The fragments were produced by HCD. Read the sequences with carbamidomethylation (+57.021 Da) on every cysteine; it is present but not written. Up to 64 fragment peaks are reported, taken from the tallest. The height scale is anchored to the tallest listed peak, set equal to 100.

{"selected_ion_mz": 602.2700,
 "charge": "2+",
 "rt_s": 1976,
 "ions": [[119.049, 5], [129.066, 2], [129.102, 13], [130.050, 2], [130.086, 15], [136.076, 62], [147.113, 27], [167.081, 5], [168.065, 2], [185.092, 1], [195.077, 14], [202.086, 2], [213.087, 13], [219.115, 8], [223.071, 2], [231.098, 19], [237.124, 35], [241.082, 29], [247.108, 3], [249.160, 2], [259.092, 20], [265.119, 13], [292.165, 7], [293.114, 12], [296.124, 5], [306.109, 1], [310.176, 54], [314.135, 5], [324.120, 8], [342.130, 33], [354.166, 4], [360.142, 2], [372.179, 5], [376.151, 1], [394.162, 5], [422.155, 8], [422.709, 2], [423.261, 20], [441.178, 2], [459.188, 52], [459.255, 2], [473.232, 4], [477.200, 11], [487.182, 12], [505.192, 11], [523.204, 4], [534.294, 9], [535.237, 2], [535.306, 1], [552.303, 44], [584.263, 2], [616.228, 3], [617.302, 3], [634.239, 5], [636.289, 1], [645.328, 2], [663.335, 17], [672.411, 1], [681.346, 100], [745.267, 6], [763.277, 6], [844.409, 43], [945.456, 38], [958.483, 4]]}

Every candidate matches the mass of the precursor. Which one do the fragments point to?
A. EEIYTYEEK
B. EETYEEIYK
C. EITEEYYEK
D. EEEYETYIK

Answer: B, EETYEEIYK. The b and y ions that match come to 7 for A, 12 for B, 2 for C and 5 for D.

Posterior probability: 90%
Ion assignments: 129.102 y1-H2O, 130.086 y1-NH3, 136.076 imm. Y, 147.113 y1, 231.098 a2, 237.124 int(TY-CO), 241.082 b2-H2O, 247.108 int(TY-H2O), 259.092 b2, 265.119 int(TY), 292.165 y2-H2O, 293.114 int(YE), 310.176 y2, 342.130 b3-H2O, 354.166 int(EEI-H2O), 360.142 b3, 372.179 int(EEI), 376.151 int(ETY-H2O), 394.162 int(ETY), 422.155 int(YEE), 422.709 y6++, 423.261 y3, 473.232 y7++, 505.192 b4-H2O, 523.204 b4, 534.294 y4-H2O, 535.237 int(YEEI), 552.303 y4, 634.239 b5-H2O, 663.335 y5-H2O, 681.346 y5, 763.277 b6-H2O, 844.409 y6, 945.456 y7